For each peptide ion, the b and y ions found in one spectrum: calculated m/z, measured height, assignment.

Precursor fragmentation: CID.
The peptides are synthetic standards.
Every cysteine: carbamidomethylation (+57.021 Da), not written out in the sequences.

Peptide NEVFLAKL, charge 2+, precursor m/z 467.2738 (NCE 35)
132.102	10	y1
244.093	549	b2
260.197	220	y2
331.234	150	y3
343.161	579	b3
401.727	619	b7 2+
410.252	100	y7 2+
444.318	230	y4
490.230	80	b4
591.386	889	y5
603.314	100	b5
674.351	390	b6
690.455	999	y6
802.446	330	b7
819.497	20	y7

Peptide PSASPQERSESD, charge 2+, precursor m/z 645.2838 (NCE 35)
185.092	30	b2
221.077	30	y2
256.129	30	b3
343.161	60	b4
361.651	10	y6 2+
440.214	20	b5
470.728	30	b9 2+
474.207	120	y8 2+
517.723	70	y9 2+
535.249	270	b10 2+
553.241	20	y10 2+
568.273	70	b6
578.765	320	b11 2+
593.253	140	y5
596.757	80	y11 2+
697.315	50	b7
722.295	50	y6
850.354	20	y7
853.416	30	b8
940.448	20	b9
947.406	999	y8
1034.438	180	y9
1069.491	30	b10
1105.476	150	y10
1192.508	100	y11

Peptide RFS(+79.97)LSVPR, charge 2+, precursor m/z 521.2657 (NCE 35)
175.119	110	y1
272.172	999	y2
304.177	290	b2
371.240	220	y3
434.210	20	b7 2+
443.215	20	y7 2+
458.272	360	y4
471.175	170	b3
571.356	519	y5
584.259	50	b4
671.291	70	b5
738.355	150	y6
770.360	240	b6
867.412	10	b7
885.423	10	y7

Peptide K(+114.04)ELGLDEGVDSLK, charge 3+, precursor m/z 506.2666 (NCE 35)
147.113	20	y1
260.197	30	y2
281.166	20	y5 2+
309.676	50	y6 2+
328.192	80	b5 2+
347.229	160	y3
372.188	150	b2
374.198	150	y7 2+
385.706	519	b6 2+
431.711	290	y8 2+
450.227	639	b7 2+
462.256	719	y4
478.738	360	b8 2+
485.272	120	b3
488.253	270	y9 2+
516.764	20	y10 2+
528.272	290	b9 2+
542.293	110	b4
561.324	320	y5
573.306	80	y11 2+
585.786	50	b10 2+
618.346	999	y6
629.302	40	b11 2+
637.827	70	y12 2+
655.377	470	b5
685.844	390	b12 2+
747.388	190	y7
770.404	230	b6
862.415	70	y8
899.447	30	b7
956.468	40	b8

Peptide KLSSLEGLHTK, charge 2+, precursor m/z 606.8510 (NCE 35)
242.186	138	b2
248.160	276	y2
329.218	69	b3
385.219	172	y3
399.229	69	y7 2+
483.274	172	b9 2+
486.261	172	y9 2+
498.303	172	y4
529.334	172	b5
533.798	586	b10 2+
542.803	999	y10 2+
555.325	586	y5
658.377	379	b6
684.367	241	y6
715.398	241	b7
797.452	241	y7
828.483	241	b8
884.484	241	y8
965.541	482	b9
971.516	999	y9
1066.589	276	b10
1084.600	586	y10

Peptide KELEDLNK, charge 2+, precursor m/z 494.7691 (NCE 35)
147.113	62	y1
245.137	31	y4 2+
258.145	62	b2
261.156	125	y2
366.200	62	y6 2+
371.229	125	b3
374.240	718	y3
421.716	125	b7 2+
430.722	125	y7 2+
489.267	187	y4
615.298	531	b5
618.309	187	y5
728.383	187	b6
731.393	687	y6
842.425	312	b7
860.436	999	y7

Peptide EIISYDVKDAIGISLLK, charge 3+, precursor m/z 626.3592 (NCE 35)
243.134	60	b2
260.197	70	y2
287.202	10	y5 2+
356.218	20	b3
372.255	160	y7 2+
373.281	70	y3
407.773	20	y8 2+
460.313	190	y4
465.287	30	y9 2+
474.755	40	b8 2+
529.334	140	y10 2+
567.787	80	b10 2+
573.397	240	y5
578.869	170	y11 2+
606.313	40	b5
630.419	250	y6
636.382	180	y12 2+
652.840	40	b12 2+
709.382	40	b13 2+
717.914	280	y13 2+
721.340	30	b6
743.503	320	y7
752.898	70	b14 2+
761.430	999	y14 2+
814.540	30	y8
817.972	759	y15 2+
820.409	20	b7
865.982	30	b16 2+
874.514	30	y16 2+
929.567	40	y9
1134.568	60	b10

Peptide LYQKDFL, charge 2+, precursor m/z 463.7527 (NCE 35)
277.155	300	b2
279.170	30	y2
325.679	10	y5 2+
398.205	50	b6 2+
405.213	50	b3
407.211	70	y6 2+
522.292	150	y4
648.335	40	b5
650.351	999	y5
795.404	170	b6
813.414	110	y6

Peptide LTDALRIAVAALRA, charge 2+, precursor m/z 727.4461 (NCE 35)
430.277	20	y4
470.806	30	y9 2+
501.314	40	y5
512.811	20	b10 2+
527.348	999	y10 2+
548.330	10	b11 2+
600.383	40	y6
604.872	10	b12 2+
620.380	30	y12 2+
670.388	50	b6
671.420	90	y7
682.922	150	b13 2+
783.472	10	b7
784.504	110	y8
854.509	30	b8
953.578	40	b9
1024.615	40	b10
1095.652	40	b11
1208.736	40	b12

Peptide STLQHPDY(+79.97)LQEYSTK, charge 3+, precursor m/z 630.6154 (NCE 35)
189.087	40	b2
248.160	30	y2
249.632	10	y4 2+
284.148	60	b5 2+
335.193	60	y3
378.182	30	y6 2+
430.230	20	b4
434.724	20	y7 2+
498.256	190	y4
511.703	50	b8 2+
556.239	10	y8 2+
567.289	70	b5
568.245	250	b9 2+
613.753	60	y9 2+
662.279	170	y10 2+
696.795	150	b11 2+
730.808	170	y11 2+
755.357	250	y6
778.327	50	b12 2+
794.838	60	y12 2+
821.843	20	b13 2+
851.380	999	y13 2+
868.441	30	y7
872.367	10	b14 2+
901.904	40	y14 2+
1022.398	60	b8
1111.471	10	y8
1135.482	40	b9
1323.550	20	y10

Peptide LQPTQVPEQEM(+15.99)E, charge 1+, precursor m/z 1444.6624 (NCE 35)
552.197	20	y4
667.377	40	b6
778.292	999	y6
877.361	110	y7
893.473	10	b8
1005.419	30	y8
1021.531	60	b9
1150.574	80	b10
1203.520	859	y10
1297.609	60	b11

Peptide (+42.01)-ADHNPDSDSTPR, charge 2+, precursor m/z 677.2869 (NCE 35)
272.172	50	y2
331.659	10	y6 2+
366.141	210	b3
373.219	20	y3
447.665	10	b8 2+
460.251	220	y4
480.184	519	b4
491.181	10	b9 2+
541.705	70	b10 2+
563.250	240	y10 2+
575.278	40	y5
577.237	60	b5
590.231	50	b11 2+
620.763	110	y11 2+
662.310	480	y6
692.263	70	b6
777.337	50	y7
779.295	20	b7
874.390	999	y8
894.322	190	b8
981.354	20	b9
988.433	280	y9
1082.402	40	b10
1179.455	20	b11

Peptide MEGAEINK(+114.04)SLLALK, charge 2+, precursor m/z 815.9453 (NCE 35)
260.197	80	y2
261.090	80	b2
318.112	130	b3
331.234	230	y3
389.149	100	b4
443.790	20	y7 2+
444.318	230	y4
500.811	30	y8 2+
518.192	120	b5
557.402	230	y5
594.290	10	b10 2+
621.874	100	y10 2+
631.276	170	b6
644.434	480	y6
650.832	40	b11 2+
657.393	130	y11 2+
685.904	30	y12 2+
686.350	999	b12 2+
742.893	70	b13 2+
745.319	80	b7
750.425	290	y13 2+
886.572	310	y7
987.456	170	b8
1000.615	969	y8
1074.488	60	b9
1113.699	599	y9
1187.573	140	b10
1242.742	380	y10
1300.657	270	b11
1313.779	30	y11
1370.800	140	y12
1371.694	240	b12
1484.778	160	b13
1499.843	10	y13

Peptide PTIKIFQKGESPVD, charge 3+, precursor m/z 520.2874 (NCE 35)
199.108	10	b2
330.166	20	y3
414.753	10	b7 2+
417.198	20	y4
440.287	40	b4
478.800	20	b8 2+
503.746	30	y9 2+
507.311	10	b9 2+
553.371	20	b5
571.832	50	b10 2+
615.348	130	b11 2+
663.874	90	b12 2+
680.877	40	y12 2+
700.439	20	b6
713.409	999	b13 2+
731.357	50	y7
828.498	30	b7